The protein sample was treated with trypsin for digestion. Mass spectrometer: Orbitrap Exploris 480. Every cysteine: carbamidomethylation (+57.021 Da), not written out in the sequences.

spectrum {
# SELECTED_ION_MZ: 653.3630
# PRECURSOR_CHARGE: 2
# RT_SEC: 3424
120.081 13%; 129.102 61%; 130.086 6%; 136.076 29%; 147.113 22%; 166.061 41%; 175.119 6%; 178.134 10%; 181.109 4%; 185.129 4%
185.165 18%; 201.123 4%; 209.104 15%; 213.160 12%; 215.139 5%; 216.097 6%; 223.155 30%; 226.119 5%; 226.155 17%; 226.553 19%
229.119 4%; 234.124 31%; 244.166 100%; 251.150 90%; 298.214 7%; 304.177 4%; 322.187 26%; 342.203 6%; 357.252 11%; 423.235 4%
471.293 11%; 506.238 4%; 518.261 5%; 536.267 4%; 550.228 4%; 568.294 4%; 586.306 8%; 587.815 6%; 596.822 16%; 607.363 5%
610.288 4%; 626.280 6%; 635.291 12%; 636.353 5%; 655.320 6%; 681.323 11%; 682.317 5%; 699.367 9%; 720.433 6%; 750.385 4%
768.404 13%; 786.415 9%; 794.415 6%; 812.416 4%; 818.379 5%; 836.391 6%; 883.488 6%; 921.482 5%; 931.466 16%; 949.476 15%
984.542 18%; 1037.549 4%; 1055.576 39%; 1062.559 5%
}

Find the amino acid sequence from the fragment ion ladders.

With m/z 653.3630 and charge 2+, the precursor has a neutral mass of 1304.711 Da.

Take water plus a proton (19.018) as the start and read the y series from the C-terminus:
y1 147.113: +128.095 = K
y2 244.166: +97.053 = P
y3 357.252: +113.086 = L/I
y ion 720.433: +363.181 = an open gap
y ion 883.488: +163.055 = Y
y ion 984.542: +101.054 = T
y ion 1055.576: +71.034 = A
From the final y ion to the full peptide (MH+): 250.14 = a gap that may be H + L/I (this step gives no order)

The b ladder begins at 1.007 (a proton) and is read from the N-terminus:
b2 251.150: +250.143 = a gap that may be H + L/I (this step gives no order)
b3 322.187: +71.037 = A
b4 423.235: +101.048 = T
b ion 786.415: +363.180 = an open gap
b ion 949.476: +163.061 = Y
b ion 1062.559: +113.083 = L/I
(MH+ - H2O) less the final b ion: 225.15 = a gap that may be K + P (this step gives no order)

Between the cleavages of b 786.415 and y 720.433, by the precursor mass: 200.12 = a gap that may be L/I + S, or T + V (this step gives no order)

Sequence with mass gaps: {250.143}ATY{200.12}YLPK. Leu and Ile weigh the same, so both are written L.

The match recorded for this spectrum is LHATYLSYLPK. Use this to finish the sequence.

LH accounts for the 250.143 gap (calc. 250.143).
LS accounts for the 200.12 gap (calc. 200.116).
Calculated mass 1304.713 Da; observed 1304.711 Da.

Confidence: confident
Peaks accounted for: 129.102 = y1-18, 130.086 = y1-17, 136.076 = immonium Y, 147.113 = y1, 181.109 = int. HA-28, 201.123 = int. LS, 209.104 = int. HA, 223.155 = a2, 226.155 = y2-18, 244.166 = y2, 251.150 = b2, 304.177 = y5^2, 322.187 = b3, 357.252 = y3, 423.235 = b4, 568.294 = b5-18, 587.815 = y10-18^2, 596.822 = y10^2, 720.433 = y6, 768.404 = b7-18, 786.415 = b7, 883.488 = y7, 921.482 = a8, 931.466 = b8-18, 949.476 = b8, 984.542 = y8, 1055.576 = y9, 1062.559 = b9